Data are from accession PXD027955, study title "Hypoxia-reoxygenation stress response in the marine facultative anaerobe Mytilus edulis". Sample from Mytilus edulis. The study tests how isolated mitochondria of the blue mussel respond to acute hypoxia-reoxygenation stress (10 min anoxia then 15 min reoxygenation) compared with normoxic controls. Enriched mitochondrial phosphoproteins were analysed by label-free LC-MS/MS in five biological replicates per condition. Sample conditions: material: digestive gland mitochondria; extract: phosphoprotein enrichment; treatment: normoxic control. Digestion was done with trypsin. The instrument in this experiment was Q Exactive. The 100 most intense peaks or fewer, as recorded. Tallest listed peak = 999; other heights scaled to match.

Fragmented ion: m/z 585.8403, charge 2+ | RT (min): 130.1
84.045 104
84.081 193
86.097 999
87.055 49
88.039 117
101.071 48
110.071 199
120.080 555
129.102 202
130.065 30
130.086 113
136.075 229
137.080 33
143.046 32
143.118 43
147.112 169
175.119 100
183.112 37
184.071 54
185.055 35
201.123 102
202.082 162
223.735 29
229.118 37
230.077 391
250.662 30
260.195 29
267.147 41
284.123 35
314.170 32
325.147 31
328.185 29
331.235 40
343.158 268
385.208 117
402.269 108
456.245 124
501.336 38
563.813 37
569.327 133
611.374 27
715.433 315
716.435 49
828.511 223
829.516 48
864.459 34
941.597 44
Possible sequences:
* NDLLDVVAAIK: almost certain
Modified residues: none
Formula: C52H91N13O17
Precursor error: +0.4 ppm
Measured neutral mass: 1169.666 Da
Order taken from the database: N1-D2, D5-V6
Peaks accounted for: 147.112 (y1), 260.195 (y2), 331.235 (y3), 402.269 (y4), 501.336 (y5), 715.433 (y7), 828.511 (y8), 941.597 (y9), 230.077 (b2), 343.158 (b3), 456.245 (b4), 129.102 (y1-H2O), 130.086 (y1-NH3), 325.147 (b3-H2O), 87.055 (a1), 202.082 (a2), 201.123 (internal-DL-CO), 229.118 (internal-DL), 314.170 (internal-DVV), 328.185 (internal-LDV), 385.208 (internal-DVVA), 84.081 (Imm-K-NH3), 86.097 (Imm-L/I), 88.039 (Imm-D), 716.435 (y7 M+1), 829.516 (y8 M+1)